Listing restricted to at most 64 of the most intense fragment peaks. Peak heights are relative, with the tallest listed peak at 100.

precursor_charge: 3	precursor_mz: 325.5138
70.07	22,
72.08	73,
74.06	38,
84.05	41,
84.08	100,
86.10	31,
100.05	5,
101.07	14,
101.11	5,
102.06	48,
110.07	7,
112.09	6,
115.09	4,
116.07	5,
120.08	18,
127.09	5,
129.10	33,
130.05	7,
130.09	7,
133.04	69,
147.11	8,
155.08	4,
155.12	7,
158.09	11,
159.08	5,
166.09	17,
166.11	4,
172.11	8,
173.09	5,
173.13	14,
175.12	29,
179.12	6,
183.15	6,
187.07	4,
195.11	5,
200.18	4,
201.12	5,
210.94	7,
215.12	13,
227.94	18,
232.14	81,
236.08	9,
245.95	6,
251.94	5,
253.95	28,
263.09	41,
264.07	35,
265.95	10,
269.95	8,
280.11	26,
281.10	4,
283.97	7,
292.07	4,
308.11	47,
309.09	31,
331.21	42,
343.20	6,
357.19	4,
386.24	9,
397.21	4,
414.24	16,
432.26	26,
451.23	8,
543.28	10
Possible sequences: {"KVDAETVGR": "99%"}
Modifications: none; Precursor error: +0.3 ppm; Intensity explained: 48%; Bonds covered: 6 of 8; Source protein: Uridine 5'-monophosphate synthase (UMPS, P11172); Location: 188-196; Neutral mass: 973.520 Da; Order not fixed by the main ion series: K1-D3
Peak assignments:
72.08 immonium V
74.06 immonium T
84.05 immonium E-H2O
84.08 immonium K-NH3
101.11 a1
102.06 immonium E
112.09 immonium R-NH3
158.09 y1-NH3
166.11 y3(2+)
175.12 y1
200.18 a2
215.12 y2-NH3
232.14 y2
331.21 y3
343.20 b3
386.24 a4
397.21 b4-NH3
414.24 b4
432.26 y4
543.28 b5

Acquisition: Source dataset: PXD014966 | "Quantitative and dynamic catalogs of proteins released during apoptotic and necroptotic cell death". Sample origin: Homo sapiens. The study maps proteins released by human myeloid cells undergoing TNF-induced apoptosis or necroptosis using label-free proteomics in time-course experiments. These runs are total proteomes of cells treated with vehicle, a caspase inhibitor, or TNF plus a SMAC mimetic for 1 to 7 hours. Sample details: treatment: vehicle (DMSO); time: 7 h; method: label-free. The protein sample was treated with trypsin for digestion. Fragmentation by HCD.